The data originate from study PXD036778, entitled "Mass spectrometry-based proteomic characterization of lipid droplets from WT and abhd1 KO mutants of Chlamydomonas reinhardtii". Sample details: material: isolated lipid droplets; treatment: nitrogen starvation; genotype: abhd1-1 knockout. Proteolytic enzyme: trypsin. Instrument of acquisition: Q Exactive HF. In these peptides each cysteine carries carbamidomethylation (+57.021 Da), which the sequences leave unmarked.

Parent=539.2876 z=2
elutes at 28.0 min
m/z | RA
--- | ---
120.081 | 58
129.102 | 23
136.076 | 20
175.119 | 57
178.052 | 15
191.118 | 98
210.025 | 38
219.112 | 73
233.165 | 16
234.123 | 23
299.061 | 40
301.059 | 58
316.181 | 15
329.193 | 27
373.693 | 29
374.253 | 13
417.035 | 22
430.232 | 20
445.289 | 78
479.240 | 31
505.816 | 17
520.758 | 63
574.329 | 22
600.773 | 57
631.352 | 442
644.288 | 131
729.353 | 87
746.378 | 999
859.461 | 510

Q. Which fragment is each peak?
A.
- 175.119: y1
- 374.253: y3
- 445.289: y4
- 574.329: y5
- 631.352: y6
- 316.181: y6^2
- 746.378: y7
- 373.693: y7^2
- 859.461: y8
- 430.232: y8^2
- 219.112: b2
- 729.353: y7-NH3
- 191.118: a2
- 120.081: imm F

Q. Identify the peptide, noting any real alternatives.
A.
* AFIDGEAAKR [almost certain, 99%]

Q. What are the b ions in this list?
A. b2.